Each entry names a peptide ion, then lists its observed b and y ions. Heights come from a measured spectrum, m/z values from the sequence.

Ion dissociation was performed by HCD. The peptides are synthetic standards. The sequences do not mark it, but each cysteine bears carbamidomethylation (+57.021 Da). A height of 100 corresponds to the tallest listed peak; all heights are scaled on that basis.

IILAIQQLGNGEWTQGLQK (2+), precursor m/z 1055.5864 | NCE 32
147.113 = 6% y1
227.175 = 78% b2
275.171 = 14% y2
340.259 = 71% b3
388.255 = 7% y3
411.297 = 100% b4
445.277 = 45% y4
524.381 = 19% b5
573.336 = 22% y5
652.439 = 10% b6
674.383 = 40% y6
780.498 = 20% b7
860.462 = 31% y7
893.582 = 6% b8
989.505 = 8% y8
1046.526 = 29% y9
1160.569 = 16% y10
1217.591 = 76% y11
1330.675 = 36% y12
1458.734 = 17% y13
1586.792 = 13% y14
1699.876 = 8% y15
1770.913 = 4% y16

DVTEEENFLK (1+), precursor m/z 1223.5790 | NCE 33
147.113 = 22% y1
215.103 = 27% b2
260.197 = 33% y2
316.150 = 38% b3
407.265 = 77% y3
445.193 = 36% b4
521.308 = 100% y4
574.235 = 77% b5
650.351 = 75% y5
703.278 = 82% b6
779.393 = 46% y6
817.321 = 43% b7
908.436 = 26% y7
964.389 = 96% b8
1009.484 = 26% y8
1077.474 = 8% b9
1108.552 = 16% y9

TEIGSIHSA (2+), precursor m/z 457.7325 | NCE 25
177.087 = 2% y2
231.098 = 100% b2
314.146 = 12% y3
342.687 = 9% y7 2+
344.182 = 8% b3
427.230 = 4% y4
514.262 = 6% y5
571.283 = 57% y6
684.367 = 88% y7
813.410 = 3% y8

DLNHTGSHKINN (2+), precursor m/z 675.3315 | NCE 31
229.118 = 10% b2
247.104 = 28% y2
480.220 = 28% b4
488.283 = 20% y4
495.741 = 100% b9 2+
504.254 = 28% y9 2+
552.283 = 75% b10 2+
561.276 = 20% y10 2+
581.268 = 28% b5
609.305 = 47% b11 2+
617.818 = 31% y11 2+
769.395 = 24% y7
862.380 = 18% b8
870.443 = 29% y8
990.475 = 42% b9
1103.559 = 17% b10

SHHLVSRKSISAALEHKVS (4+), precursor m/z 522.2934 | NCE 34
106.050 = 23% y1
205.118 = 5% y2
225.098 = 100% b2
235.640 = 9% y4 2+
300.161 = 5% y5 2+
333.213 = 16% y3
356.703 = 14% y6 2+
362.157 = 22% b3
382.556 = 2% b10 3+
392.222 = 7% y7 2+
409.225 = 2% b7 2+
411.567 = 3% b11 3+
427.740 = 1% y8 2+
435.246 = 8% b12 3+
458.925 = 9% b13 3+
470.272 = 35% y4
473.272 = 4% b8 2+
475.241 = 8% b4
496.620 = 2% b14 3+
516.789 = 3% b9 2+
537.977 = 4% y15 3+
573.331 = 6% b10 2+
574.310 = 6% b5
575.672 = 7% y16 3+
585.320 = 3% b16 3+
599.315 = 24% y5
616.847 = 5% b11 2+
621.358 = 32% y17 3+
628.018 = 13% b17 3+
635.362 = 3% y12 2+
652.365 = 14% b12 2+
661.041 = 9% b18 3+
667.045 = 2% y18 3+
687.884 = 31% b13 2+
712.399 = 11% y6
713.412 = 3% y13 2+
744.426 = 8% b14 2+
756.928 = 2% y14 2+
783.436 = 7% y7
806.462 = 6% y15 2+
808.947 = 5% b15 2+
854.473 = 3% y8
863.005 = 3% y16 2+
877.476 = 2% b16 2+
941.505 = 2% y9

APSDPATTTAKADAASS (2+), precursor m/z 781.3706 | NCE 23
169.097 = 14% b2
193.082 = 12% y2
256.129 = 9% b3
264.119 = 4% y3
335.156 = 4% y4
371.156 = 100% b4
450.183 = 3% y5
468.209 = 7% b5
521.220 = 4% y6
539.246 = 12% b6
556.783 = 2% b12 2+
596.296 = 23% y13 2+
614.296 = 11% b13 2+
640.294 = 17% b7
649.315 = 9% y7
649.815 = 16% b14 2+
653.810 = 4% y14 2+
685.333 = 52% b15 2+
697.326 = 5% y15 2+
720.352 = 18% y8
728.849 = 56% b16 2+
741.341 = 10% b8
745.852 = 43% y16 2+
821.400 = 11% y9
842.389 = 7% b9
913.426 = 11% b10
922.448 = 15% y10
1023.495 = 11% y11
1041.521 = 5% b11
1094.532 = 7% y12
1112.558 = 5% b12
1191.585 = 62% y13
1227.585 = 6% b13
1298.622 = 4% b14
1306.612 = 4% y14
1369.659 = 3% b15
1393.644 = 9% y15

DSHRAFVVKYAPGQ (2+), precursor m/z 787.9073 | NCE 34
147.076 = 25% y1
204.098 = 30% y2
301.151 = 100% y3
340.125 = 1% b3
372.188 = 20% y4
407.204 = 4% b7 2+
456.738 = 2% b8 2+
496.226 = 4% b4
520.785 = 3% b9 2+
567.263 = 2% b5
602.317 = 9% b10 2+
637.836 = 13% b11 2+
663.346 = 4% y6
714.332 = 5% b6
714.873 = 1% b13 2+
730.394 = 4% y13 2+
762.414 = 1% y7
813.400 = 13% b7
912.469 = 19% b8
1040.564 = 16% b9
1203.627 = 11% b10
1274.664 = 21% b11

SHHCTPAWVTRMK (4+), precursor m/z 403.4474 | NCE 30
147.113 = 20% y1
181.582 = 12% b3 2+
225.098 = 33% b2
261.598 = 14% b4 2+
278.153 = 3% y2
312.121 = 15% b5 2+
317.689 = 7% y5 2+
330.185 = 22% y8 3+
360.648 = 7% b6 2+
362.157 = 40% b3
396.166 = 11% b7 2+
410.729 = 16% y6 2+
434.254 = 11% y3
446.247 = 17% y7 2+
489.206 = 6% b8 2+
494.773 = 38% y8 2+
522.188 = 16% b4
535.302 = 100% y4
623.235 = 19% b5
625.313 = 3% y10 2+
634.370 = 78% y5
791.325 = 17% b7
820.450 = 56% y6
891.487 = 40% y7

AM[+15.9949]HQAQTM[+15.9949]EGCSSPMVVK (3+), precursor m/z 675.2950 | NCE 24
147.113 = 31% y1
219.080 = 7% b2
246.181 = 45% y2
345.250 = 15% y3
356.139 = 12% b3
392.674 = 27% b7 2+
454.222 = 21% y8 2+
466.192 = 26% b8 2+
484.197 = 20% b4
530.713 = 46% b9 2+
547.254 = 9% y10 2+
555.234 = 31% b5
559.224 = 47% b10 2+
573.343 = 37% y5
620.772 = 30% y11 2+
639.239 = 23% b11 2+
660.375 = 45% y6
671.296 = 47% y12 2+
682.755 = 8% b12 2+
683.293 = 76% b6
747.407 = 96% y7
784.341 = 44% b7
840.318 = 20% b15 2+
889.852 = 19% b16 2+
907.438 = 64% y8
931.376 = 11% b8
939.386 = 15% b17 2+
964.459 = 100% y9
1060.419 = 14% b9
1093.502 = 75% y10
1117.440 = 11% b10
1240.537 = 13% y11

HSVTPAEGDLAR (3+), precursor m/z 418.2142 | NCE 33
175.119 = 34% y1
225.098 = 26% b2
246.156 = 28% y2
261.637 = 3% b5 2+
297.156 = 2% b6 2+
324.167 = 20% b3
359.240 = 58% y3
425.214 = 100% b4
474.267 = 16% y4
531.289 = 86% y5
593.304 = 32% b6
660.331 = 57% y6
731.368 = 16% y7

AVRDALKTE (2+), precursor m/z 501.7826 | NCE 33
148.060 = 19% y1
171.113 = 2% b2
249.108 = 58% y2
377.203 = 7% y3
377.732 = 4% b7 2+
428.256 = 49% b8 2+
442.241 = 8% b4
513.278 = 14% b5
626.362 = 74% b6
754.457 = 100% b7

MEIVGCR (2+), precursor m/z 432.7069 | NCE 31
175.119 = 9% y1
246.123 = 2% y4 2+
261.090 = 63% b2
335.150 = 2% y2
374.174 = 8% b3
392.171 = 46% y3
491.239 = 69% y4
604.324 = 100% y5
733.366 = 39% y6